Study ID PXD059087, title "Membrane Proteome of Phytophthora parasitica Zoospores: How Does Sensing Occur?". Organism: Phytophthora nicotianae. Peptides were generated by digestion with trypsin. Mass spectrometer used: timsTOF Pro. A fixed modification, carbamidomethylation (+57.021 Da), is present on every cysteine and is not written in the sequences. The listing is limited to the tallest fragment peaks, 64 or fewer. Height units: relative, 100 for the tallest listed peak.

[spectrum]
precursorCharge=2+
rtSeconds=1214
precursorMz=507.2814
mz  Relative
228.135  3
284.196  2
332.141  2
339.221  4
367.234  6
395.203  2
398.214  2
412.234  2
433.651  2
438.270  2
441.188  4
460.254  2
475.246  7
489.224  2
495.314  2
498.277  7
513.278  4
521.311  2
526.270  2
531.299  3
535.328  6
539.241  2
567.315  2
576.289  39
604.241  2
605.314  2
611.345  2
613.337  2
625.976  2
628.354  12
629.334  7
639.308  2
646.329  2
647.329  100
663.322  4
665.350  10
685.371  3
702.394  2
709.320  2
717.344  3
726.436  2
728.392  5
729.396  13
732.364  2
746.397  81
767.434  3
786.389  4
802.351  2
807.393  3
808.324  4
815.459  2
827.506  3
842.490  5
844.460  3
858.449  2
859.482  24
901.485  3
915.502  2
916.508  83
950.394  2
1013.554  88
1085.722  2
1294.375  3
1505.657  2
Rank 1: PGIVATWNR
Conf.: 99%
Modified residues: none
Theoretical neutral mass: 1012.5454 Da
Matched intensity: 73%
Bond coverage: 6 of 8
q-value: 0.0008
Matched peaks: y3 (475.246) | y4 (576.289) | y5 (647.329) | y6 (746.397) | y7 (859.482) | y8 (916.508) | b4 (367.234) | b5 (438.270) | y6-18 (728.392) | b6-18 (521.311) | p-18^2 (498.277) | p (1013.554) | internal IVA (284.196)